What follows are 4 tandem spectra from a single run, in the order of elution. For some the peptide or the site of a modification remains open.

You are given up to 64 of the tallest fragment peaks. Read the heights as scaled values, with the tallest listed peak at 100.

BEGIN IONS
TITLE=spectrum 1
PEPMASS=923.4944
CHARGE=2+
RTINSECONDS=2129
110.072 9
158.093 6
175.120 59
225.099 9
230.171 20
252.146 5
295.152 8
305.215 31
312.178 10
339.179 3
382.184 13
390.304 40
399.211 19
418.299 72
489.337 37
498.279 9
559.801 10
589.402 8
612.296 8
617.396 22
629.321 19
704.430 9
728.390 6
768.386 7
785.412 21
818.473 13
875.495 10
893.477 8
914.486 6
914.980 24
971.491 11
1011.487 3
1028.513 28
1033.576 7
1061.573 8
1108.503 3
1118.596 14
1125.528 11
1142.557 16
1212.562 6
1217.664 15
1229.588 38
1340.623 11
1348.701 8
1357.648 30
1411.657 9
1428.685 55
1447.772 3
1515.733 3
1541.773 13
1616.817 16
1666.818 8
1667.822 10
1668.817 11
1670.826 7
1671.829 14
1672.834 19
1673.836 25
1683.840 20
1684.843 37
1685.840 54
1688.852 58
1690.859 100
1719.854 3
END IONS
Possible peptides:
#1 [+304.2071]-LAQSNGWGVMVSHR, probability 99%
Marked peaks: 110.072 (H immonium), 158.093 (y1-NH3), 175.120 (y1), 225.099 (internal SH), 295.152 (y2-NH3), 305.215 (intact tag), 312.178 (y2), 382.184 (y3-NH3), 390.304 (a1), 399.211 (y3), 418.299 (b1), 489.337 (b2), 498.279 (y4), 589.402 (a3), 612.296 (y5-NH3), 617.396 (b3), 629.321 (y5), 704.430 (b4), 728.390 (y6), 768.386 (y7-NH3), 785.412 (y7), 818.473 (b5), 875.495 (b6), 914.486 (precursor-H2O++), 914.980 (precursor-NH3++), 971.491 (y8), 1011.487 (y9-NH3), 1028.513 (y9), 1033.576 (a7), 1061.573 (b7), 1118.596 (b8), 1125.528 (y10-NH3), 1142.557 (y10), 1212.562 (y11-NH3), 1217.664 (b9), 1229.588 (y11), 1340.623 (y12-NH3), 1348.701 (b10), 1357.648 (y12), 1411.657 (y13-NH3), 1428.685 (y13), 1447.772 (b11)

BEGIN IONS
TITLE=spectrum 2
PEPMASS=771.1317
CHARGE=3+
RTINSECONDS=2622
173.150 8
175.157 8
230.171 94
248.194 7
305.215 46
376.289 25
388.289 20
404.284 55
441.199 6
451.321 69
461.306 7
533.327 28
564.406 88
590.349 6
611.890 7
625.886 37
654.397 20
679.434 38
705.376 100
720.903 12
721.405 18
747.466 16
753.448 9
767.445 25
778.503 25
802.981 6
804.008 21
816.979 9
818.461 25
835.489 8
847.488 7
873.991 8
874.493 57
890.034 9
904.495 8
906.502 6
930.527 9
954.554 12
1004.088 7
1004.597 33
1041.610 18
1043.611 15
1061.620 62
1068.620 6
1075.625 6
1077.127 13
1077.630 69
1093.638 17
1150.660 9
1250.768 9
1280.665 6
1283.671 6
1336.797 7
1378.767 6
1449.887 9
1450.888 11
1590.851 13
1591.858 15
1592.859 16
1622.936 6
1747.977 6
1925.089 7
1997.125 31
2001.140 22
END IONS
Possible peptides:
#1 [+304.2071]-VEGDIK[+304.2071]GPEVDIK[+304.2071], probability 50%
#2 [+304.2071]-VEGDLK[+304.2071]GPEVDIK[+304.2071], probability 50%
I/L variants: identical fragment masses.
Marked peaks for the first candidate: 305.215 (intact tag), 376.289 (a1), 404.284 (b1), 441.199 (internal PEVD), 451.321 (y1), 533.327 (b2), 564.406 (y2), 590.349 (b3), 625.886 (b6++), 654.397 (b7++), 679.434 (y3), 705.376 (b4), 747.466 (y8++), 767.445 (b9++), 778.503 (y4), 804.008 (y9++), 816.979 (b10++), 818.461 (b5), 874.493 (b11++), 890.034 (y11++), 954.554 (y12++), 1004.597 (y6), 1043.611 (y7-H2O), 1061.620 (y7), 1250.768 (b6), 1747.977 (b11)

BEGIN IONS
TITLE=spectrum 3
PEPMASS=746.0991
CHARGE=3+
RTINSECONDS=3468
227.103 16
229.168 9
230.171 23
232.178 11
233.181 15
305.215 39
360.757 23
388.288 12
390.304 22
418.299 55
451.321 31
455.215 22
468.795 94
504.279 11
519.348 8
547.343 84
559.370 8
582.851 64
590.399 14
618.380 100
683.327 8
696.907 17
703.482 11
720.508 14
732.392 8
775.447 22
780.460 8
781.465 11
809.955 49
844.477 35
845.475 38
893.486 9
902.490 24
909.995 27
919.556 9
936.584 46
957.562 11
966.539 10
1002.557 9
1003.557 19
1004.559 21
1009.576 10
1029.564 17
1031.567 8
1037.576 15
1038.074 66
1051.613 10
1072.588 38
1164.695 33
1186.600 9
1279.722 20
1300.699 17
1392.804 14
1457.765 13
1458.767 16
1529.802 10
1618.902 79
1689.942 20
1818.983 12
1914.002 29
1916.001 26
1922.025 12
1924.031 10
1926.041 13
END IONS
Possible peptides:
#1 [+304.2071]-LEAPELDLDSELRK[+304.2071], probability 99%
Marked peaks: 227.103 (internal PE), 305.215 (intact tag), 360.757 (y3++), 390.304 (a1), 418.299 (b1), 451.321 (y1), 455.215 (internal PELD), 468.795 (y5++), 519.348 (a2), 547.343 (b2), 582.851 (y7++), 590.399 (y2-NH3), 618.380 (b3), 683.327 (internal PELDLD), 696.907 (y9++), 703.482 (y3-NH3), 720.508 (y3), 809.955 (y11++), 844.477 (b5), 845.475 (y12++), 893.486 (b13++), 909.995 (y13++), 919.556 (y5-NH3), 936.584 (y5), 957.562 (b6), 1051.613 (y6), 1072.588 (b7), 1164.695 (y7), 1279.722 (y8), 1300.699 (b9), 1392.804 (y9), 1618.902 (y11), 1689.942 (y12), 1818.983 (y13)

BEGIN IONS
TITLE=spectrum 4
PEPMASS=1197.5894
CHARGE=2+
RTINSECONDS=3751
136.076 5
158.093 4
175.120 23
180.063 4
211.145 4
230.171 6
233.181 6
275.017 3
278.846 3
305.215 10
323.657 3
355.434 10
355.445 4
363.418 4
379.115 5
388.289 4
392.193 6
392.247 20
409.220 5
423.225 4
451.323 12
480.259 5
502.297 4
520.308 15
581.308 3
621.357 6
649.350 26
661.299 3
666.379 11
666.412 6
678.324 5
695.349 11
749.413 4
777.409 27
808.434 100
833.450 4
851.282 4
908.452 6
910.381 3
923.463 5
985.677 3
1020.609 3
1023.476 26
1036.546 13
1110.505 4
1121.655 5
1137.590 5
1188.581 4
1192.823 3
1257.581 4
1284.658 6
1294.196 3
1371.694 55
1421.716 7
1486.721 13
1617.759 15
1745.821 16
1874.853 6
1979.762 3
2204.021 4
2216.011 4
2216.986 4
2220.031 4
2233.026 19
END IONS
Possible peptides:
#1 [+304.2071]-SQEQMDSFTLDINTAYAR, probability 99%
Marked peaks: 136.076 (Y immonium), 158.093 (y1-NH3), 175.120 (y1), 305.215 (intact tag), 392.193 (y3-NH3), 392.247 (b1), 409.220 (y3), 480.259 (y4), 502.297 (b2-H2O), 520.308 (b2), 581.308 (y5), 621.357 (a3), 649.350 (b3), 678.324 (y6-NH3), 695.349 (y6), 749.413 (a4), 777.409 (b4), 808.434 (y7), 908.452 (b5), 923.463 (y8), 1023.476 (b6), 1036.546 (y9), 1110.505 (b7), 1137.590 (y10), 1188.581 (precursor-H2O++), 1257.581 (b8), 1284.658 (y11), 1371.694 (y12), 1486.721 (y13), 1617.759 (y14), 1745.821 (y15), 1874.853 (y16), 2220.031 (b17)

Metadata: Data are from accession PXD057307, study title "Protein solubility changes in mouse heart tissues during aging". The sample originates from Mus musculus. Recorded for this sample: material: heart tissue; fraction: 31. The protein sample was treated with trypsin for digestion. Instrument and fragmentation method: Q Exactive HF, HCD.